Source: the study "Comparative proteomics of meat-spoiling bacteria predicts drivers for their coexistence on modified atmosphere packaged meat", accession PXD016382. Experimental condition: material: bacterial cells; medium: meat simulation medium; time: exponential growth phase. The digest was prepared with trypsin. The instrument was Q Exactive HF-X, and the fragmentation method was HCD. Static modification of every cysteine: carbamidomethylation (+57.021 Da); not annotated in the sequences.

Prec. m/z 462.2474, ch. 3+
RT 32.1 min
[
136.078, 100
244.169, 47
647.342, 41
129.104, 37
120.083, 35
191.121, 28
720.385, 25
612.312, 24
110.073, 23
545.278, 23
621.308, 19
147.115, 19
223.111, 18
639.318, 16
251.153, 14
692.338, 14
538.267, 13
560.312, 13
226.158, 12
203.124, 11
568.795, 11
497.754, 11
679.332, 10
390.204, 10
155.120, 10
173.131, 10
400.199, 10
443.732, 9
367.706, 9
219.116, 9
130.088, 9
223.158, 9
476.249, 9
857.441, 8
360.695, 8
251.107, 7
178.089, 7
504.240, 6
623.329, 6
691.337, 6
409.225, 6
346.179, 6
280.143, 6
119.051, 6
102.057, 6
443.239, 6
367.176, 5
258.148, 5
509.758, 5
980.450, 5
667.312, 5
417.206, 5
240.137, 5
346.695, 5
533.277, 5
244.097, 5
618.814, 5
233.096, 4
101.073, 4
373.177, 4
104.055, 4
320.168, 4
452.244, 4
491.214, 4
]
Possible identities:
  HISAETVSGINEK, probability 99%
Theoretical neutral mass: 1383.6994 Da
Precursor error: +15.1 ppm
Share of listed intensity explained: 31%
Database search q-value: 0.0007
Organism: Carnobacterium divergens
Observed mass: 1383.720 Da
Residues whose order the peaks leave open: H1-I2, S3-A4, G9-I10, N11-E12
Explained peaks:
- immonium E, 102.057
- immonium H, 110.073
- y1-H2O, 129.104
- y1-NH3, 130.088
- y1, 147.115
- a2, 223.158
- b2, 251.153
- y2-H2O, 258.148
- b7-H2O++, 360.695
- y3-NH3, 373.177
- y3, 390.204
- b4, 409.225
- int(ETVS), 417.206
- b5, 538.267
- y5, 560.312
- b6-H2O, 621.308
- b6, 639.318
- y6, 647.342